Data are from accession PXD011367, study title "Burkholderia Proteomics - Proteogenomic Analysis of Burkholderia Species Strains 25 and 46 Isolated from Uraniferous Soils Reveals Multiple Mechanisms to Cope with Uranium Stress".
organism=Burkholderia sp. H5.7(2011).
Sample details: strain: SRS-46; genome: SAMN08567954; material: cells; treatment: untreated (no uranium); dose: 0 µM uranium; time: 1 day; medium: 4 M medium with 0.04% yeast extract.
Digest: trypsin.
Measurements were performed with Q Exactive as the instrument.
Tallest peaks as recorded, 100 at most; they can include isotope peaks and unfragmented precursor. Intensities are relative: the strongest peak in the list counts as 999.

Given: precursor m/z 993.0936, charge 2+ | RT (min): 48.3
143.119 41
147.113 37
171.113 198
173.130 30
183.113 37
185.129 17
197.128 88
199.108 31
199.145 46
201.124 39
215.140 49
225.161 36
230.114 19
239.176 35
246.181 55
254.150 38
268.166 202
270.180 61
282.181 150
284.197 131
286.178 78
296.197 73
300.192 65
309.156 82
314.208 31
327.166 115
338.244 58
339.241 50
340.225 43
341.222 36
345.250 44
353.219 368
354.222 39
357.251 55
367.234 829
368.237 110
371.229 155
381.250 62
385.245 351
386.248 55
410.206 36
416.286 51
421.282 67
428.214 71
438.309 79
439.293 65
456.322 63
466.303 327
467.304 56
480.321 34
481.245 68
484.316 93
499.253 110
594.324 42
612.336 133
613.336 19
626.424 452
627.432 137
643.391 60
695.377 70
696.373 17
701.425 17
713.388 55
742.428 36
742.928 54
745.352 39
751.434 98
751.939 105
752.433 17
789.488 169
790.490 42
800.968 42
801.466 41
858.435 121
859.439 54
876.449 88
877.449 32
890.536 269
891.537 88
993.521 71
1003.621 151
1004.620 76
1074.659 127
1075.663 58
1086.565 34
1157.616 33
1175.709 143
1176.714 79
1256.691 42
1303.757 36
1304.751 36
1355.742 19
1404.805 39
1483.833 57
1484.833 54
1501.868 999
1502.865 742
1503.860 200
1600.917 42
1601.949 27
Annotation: 147.113 is y1+; 246.181 is y2+; 345.250 is y3+; 416.286 is y4+; 626.424 is y6+; 789.488 is y7+; 890.536 is y8+; 1003.621 is y9+; 1074.659 is y10+; 1175.709 is y11+; 1303.757 is y12+; 1404.805 is y13+; 1501.868 is y14+; 751.434 is y14++; 800.968 is y15++; 171.113 is b2+; 284.197 is b3+; 385.245 is b4+; 484.316 is b5+; 742.428 is y14-H2O++; 742.928 is y14-NH3++; 367.234 is b4-H2O+; 466.303 is b5-H2O+; 143.119 is a2+; 357.251 is a4+; 456.322 is a5+; 173.130 is internal TV-CO; 183.113 is internal TV-H2O; 185.129 is internal AL; 197.128 is internal VP; 199.108 is internal PT; 199.145 is internal VV; 201.124 is internal TV; 215.140 is internal LT; 230.114 is internal TQ; 268.166 is internal ALT-H2O; 270.180 is internal AVV; 282.181 is internal PIA; 286.178 is internal ALT; 296.197 is internal LTV-H2O; 309.156 is internal PTQ-H2O; 314.208 is internal LTV; 327.166 is internal PTQ; 381.250 is internal PIAV; 428.214 is internal PTQT; 480.321 is internal PIAVV; 499.253 is internal PTQTA; 612.336 is internal PTQTAI; 368.237 is b4-H2O+ 13C; 386.248 is b4+ 13C; 467.304 is b5-H2O+ 13C; 613.336 is internal PTQTAI 13C; 627.432 is y6+ 13C; 751.939 is y14++ 13C; 790.490 is y7+ 13C; 801.466 is y15++ 13C; 891.537 is y8+ 13C; 1004.620 is y9+ 13C; 1075.663 is y10+ 13C; 1176.714 is y11+ 13C; 1304.751 is y12+ 13C; 1502.865 is y14+ 13C; 1503.860 is y14+ 13C2
Proposed peptide: VALTVPTQTAITYPIAVVK
Assignment confidence: very high, 99%
Mods: none
Calculated mass: 1984.1609 Da
Error: +5.9 ppm
Explained intensity: 79%
Neutral mass: 1984.173 Da